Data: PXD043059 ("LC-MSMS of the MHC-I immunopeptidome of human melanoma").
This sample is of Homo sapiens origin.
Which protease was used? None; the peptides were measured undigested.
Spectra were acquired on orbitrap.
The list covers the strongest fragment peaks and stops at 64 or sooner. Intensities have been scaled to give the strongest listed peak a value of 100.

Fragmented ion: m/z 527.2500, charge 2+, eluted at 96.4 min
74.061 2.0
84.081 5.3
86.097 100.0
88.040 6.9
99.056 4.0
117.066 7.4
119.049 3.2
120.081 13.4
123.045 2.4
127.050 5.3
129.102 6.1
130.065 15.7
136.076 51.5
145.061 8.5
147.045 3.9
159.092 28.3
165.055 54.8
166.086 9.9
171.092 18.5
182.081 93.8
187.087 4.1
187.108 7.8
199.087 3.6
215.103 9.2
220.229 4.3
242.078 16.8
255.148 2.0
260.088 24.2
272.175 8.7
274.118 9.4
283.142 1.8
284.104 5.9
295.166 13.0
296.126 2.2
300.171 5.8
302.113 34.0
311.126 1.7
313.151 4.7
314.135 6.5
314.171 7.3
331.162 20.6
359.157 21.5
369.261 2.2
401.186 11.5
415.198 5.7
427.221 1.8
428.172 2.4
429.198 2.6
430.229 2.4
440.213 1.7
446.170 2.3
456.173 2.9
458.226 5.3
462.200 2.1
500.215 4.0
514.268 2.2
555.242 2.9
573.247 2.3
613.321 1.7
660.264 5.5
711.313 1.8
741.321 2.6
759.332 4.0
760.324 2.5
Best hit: GSDVVDWLY, probability 0.99
PTMs: none; Precursor error: +3.8 ppm; Explained intensity: 72%; Bond coverage: 7 of 8; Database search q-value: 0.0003; Precursor neutral mass: 1052.485 Da
What each peak is:
74.061 2.0 "?"
84.081 5.3 "?"
86.097 100.0 "Imm-L/I"
88.040 6.9 "Imm-D"
99.056 4.0 "?"
117.066 7.4 "a2"
119.049 3.2 "?"
120.081 13.4 "?"
123.045 2.4 "?"
127.050 5.3 "b2-H2O"
129.102 6.1 "?"
130.065 15.7 "?"
136.076 51.5 "Imm-Y"
145.061 8.5 "b2"
147.045 3.9 "?"
159.092 28.3 "Imm-W"
165.055 54.8 "?"
166.086 9.9 "?"
171.092 18.5 "?"
182.081 93.8 "y1"
187.087 4.1 "?"
187.108 7.8 "internal DV-CO"
199.087 3.6 "?"
215.103 9.2 "internal DV"
220.229 4.3 "?"
242.078 16.8 "b3-H2O"
255.148 2.0 "?"
260.088 24.2 "b3"
272.175 8.7 "internal WL-CO"
274.118 9.4 "internal DW-CO"
283.142 1.8 "?"
284.104 5.9 "?"
295.166 13.0 "y2"
296.126 2.2 "?"
300.171 5.8 "internal WL"
302.113 34.0 "internal DW"
311.126 1.7 "?"
313.151 4.7 "?"
314.135 6.5 "?"
314.171 7.3 "internal DVV"
331.162 20.6 "a4"
359.157 21.5 "b4"
369.261 2.2 "?"
401.186 11.5 "internal VDW"
415.198 5.7 "internal DWL"
427.221 1.8 "?"
428.172 2.4 "?"
429.198 2.6 "internal DVVD"
430.229 2.4 "a5"
440.213 1.7 "b5-H2O"
446.170 2.3 "?"
456.173 2.9 "?"
458.226 5.3 "b5"
462.200 2.1 "?"
500.215 4.0 "?"
514.268 2.2 "internal VDWL"
555.242 2.9 "b6-H2O"
573.247 2.3 "b6"
613.321 1.7 "?"
660.264 5.5 "?"
711.313 1.8 "?"
741.321 2.6 "b7-H2O"
759.332 4.0 "b7"
760.324 2.5 "?"